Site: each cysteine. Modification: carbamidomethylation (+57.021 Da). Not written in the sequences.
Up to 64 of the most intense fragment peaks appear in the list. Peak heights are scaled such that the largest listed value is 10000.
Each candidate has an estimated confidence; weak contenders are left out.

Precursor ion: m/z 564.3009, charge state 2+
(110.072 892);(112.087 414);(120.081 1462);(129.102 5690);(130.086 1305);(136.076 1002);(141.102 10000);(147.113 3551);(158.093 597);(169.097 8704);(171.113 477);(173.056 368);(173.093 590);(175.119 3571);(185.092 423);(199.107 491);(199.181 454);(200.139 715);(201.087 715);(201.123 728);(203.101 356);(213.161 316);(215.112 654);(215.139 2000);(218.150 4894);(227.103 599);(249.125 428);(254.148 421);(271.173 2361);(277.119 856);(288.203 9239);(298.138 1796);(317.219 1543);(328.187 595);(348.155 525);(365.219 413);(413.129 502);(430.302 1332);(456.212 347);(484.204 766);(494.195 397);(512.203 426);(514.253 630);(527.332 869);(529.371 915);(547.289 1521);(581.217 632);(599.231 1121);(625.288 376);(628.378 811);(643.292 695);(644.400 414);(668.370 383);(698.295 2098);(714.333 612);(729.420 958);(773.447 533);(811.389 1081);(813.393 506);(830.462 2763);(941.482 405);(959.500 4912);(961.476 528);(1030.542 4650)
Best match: PAEGEDVLVAK (99%)
Formula: C49H82N12O18
Matched intensity: 63%
Backbone bonds with an ion: 10 of 10
Termini: one end was not made by the enzyme
Ions assigned: 141.102 (a2) | 169.097 (b2) | 129.102 (y1-H2O) | 959.500 (y9) | 218.150 (y2) | 1030.542 (y10) | 147.113 (y1) | 830.462 (y8) | 698.295 (b7) | 298.138 (b3) | 317.219 (y3) | 430.302 (y4) | 130.086 (y1-NH3) | 599.231 (b6) | 811.389 (b8) | 529.371 (y5) | 484.204 (b5) | 201.123 (y2-NH3) | 201.087 (int AE) | 200.139 (y2-H2O) | 581.217 (b6-H2O) | 328.187 (int DVL) | 173.093 (int AE-CO) | 773.447 (y7) | 171.113 (int VA) | 644.400 (y6) | 456.212 (a5) | 213.161 (int VL)

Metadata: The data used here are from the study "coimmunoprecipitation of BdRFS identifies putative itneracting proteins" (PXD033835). This one is from Brachypodium distachyon. Sample details: material: leaf; health: healthy; extract: co-immunoprecipitation eluate, in-gel trypsin digest. Digestion of the proteins employed trypsin. Acquisition was done on Q Exactive HF. Fragment m/z values are singly charged equivalents where a charge could be assigned, and as recorded otherwise.